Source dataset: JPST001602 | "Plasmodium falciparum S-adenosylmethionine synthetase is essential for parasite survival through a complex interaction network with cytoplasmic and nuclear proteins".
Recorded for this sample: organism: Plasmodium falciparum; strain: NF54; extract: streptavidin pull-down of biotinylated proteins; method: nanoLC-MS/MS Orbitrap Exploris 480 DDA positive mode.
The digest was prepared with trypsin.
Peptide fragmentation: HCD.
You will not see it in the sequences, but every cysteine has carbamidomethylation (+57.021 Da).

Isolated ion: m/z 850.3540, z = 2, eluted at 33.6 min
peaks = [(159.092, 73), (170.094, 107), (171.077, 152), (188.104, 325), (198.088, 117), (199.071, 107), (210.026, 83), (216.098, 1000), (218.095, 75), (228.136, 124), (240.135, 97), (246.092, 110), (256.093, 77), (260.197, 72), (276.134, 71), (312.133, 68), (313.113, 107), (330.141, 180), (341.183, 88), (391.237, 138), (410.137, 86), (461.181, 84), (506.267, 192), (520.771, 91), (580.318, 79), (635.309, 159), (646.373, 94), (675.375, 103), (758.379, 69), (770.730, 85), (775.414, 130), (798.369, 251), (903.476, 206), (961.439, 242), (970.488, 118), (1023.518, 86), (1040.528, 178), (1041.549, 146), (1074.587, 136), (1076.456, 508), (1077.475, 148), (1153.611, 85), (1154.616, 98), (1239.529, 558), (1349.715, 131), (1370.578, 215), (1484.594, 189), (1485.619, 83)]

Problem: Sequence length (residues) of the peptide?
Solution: Length: 13 residues.

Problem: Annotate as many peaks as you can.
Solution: 260.197: y2+ | 391.237: y3+ | 506.267: y4+ | 635.309: y5+ | 798.369: y6+ | 961.439: y7+ | 1076.456: y8+ | 1239.529: y9+ | 1370.578: y10+ | 1484.594: y11+ | 216.098: b2+ | 330.141: b3+ | 461.181: b4+ | 198.088: b2-H2O+ | 199.071: b2-NH3+ | 312.133: b3-H2O+ | 313.113: b3-NH3+ | 188.104: a2+ | 218.095: int. NM-CO | 246.092: int. NM | 410.137: int. MYD

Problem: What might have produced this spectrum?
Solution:
- NTNMYDYYEDMLK (near certain)

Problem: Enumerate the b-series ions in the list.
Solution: b2, b3 and b4.